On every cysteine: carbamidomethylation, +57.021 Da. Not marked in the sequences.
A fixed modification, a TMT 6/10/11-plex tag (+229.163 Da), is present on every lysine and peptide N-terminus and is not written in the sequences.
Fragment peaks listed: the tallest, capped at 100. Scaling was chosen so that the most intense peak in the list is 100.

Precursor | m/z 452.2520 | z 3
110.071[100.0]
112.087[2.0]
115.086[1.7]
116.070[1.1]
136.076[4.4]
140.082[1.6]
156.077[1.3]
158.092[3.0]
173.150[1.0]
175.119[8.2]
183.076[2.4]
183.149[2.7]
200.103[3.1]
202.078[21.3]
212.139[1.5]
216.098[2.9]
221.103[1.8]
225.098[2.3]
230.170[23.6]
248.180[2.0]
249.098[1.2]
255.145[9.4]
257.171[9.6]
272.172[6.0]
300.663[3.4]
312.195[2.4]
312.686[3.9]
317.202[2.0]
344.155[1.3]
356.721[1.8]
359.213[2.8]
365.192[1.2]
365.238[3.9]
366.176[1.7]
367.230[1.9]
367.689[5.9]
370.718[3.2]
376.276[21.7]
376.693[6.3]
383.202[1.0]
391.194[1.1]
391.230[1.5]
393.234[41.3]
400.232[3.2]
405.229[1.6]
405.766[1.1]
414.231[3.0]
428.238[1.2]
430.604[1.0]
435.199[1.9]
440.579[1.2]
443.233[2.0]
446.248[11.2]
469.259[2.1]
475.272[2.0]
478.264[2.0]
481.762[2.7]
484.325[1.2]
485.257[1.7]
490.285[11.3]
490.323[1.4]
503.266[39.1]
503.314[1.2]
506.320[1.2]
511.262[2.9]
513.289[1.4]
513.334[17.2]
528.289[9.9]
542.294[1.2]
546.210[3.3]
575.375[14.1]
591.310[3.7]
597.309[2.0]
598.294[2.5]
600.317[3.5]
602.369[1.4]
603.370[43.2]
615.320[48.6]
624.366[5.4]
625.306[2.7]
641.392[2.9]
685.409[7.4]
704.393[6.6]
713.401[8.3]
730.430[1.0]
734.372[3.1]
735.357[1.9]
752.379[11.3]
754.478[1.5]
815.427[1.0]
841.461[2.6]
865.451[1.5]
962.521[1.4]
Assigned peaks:
110.071: immonium H
112.087: immonium R-17
136.076: immonium Y
158.092: y1-17
175.119: y1
216.098: SQ internal
225.098: HS internal
230.170: whole tag
255.145: y2-17
272.172: y2
344.155: SQQ internal
365.238: a1
367.689: y6-18^2
370.718: b4^2
376.693: y6^2
383.202: y3-17
393.234: b1
400.232: y3
405.229: b5-18^2
414.231: b5^2
446.248: p-18^3
469.259: b6-18^2
478.264: b6^2
481.762: y8^2
490.285: b2
511.262: y4-17
528.289: y4
542.294: b7^2
575.375: a3
597.309: y5-18
598.294: y5-17
603.370: b3
615.320: y5
734.372: y6-18
735.357: y6-17
752.379: y6
962.521: y8
Proposed peptide: YPLHSQQPR [99%]
Mods: only the fixed ones
Formula: C58[13C]4H96N17[15N]O16
Calculated monoisotopic mass: 1353.7356 Da
Precursor mass error: -1.1 ppm
Share of listed intensity explained: 64%
Bonds covered: 8 of 8
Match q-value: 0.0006
From protein: Cupin domain-containing protein (EU348_20980, A0A411DSZ8)
Position in protein: 193-201
Order taken from the database: none

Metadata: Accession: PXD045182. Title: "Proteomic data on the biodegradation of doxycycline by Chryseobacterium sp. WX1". Sample species: Chryseobacterium sp. P567. The sample: strain: WX1; material: cells; time: 24 h; medium: doxycycline degradation medium. enzyme=trypsin. Acquisition details: instrument Orbitrap Exploris 480, fragmentation HCD.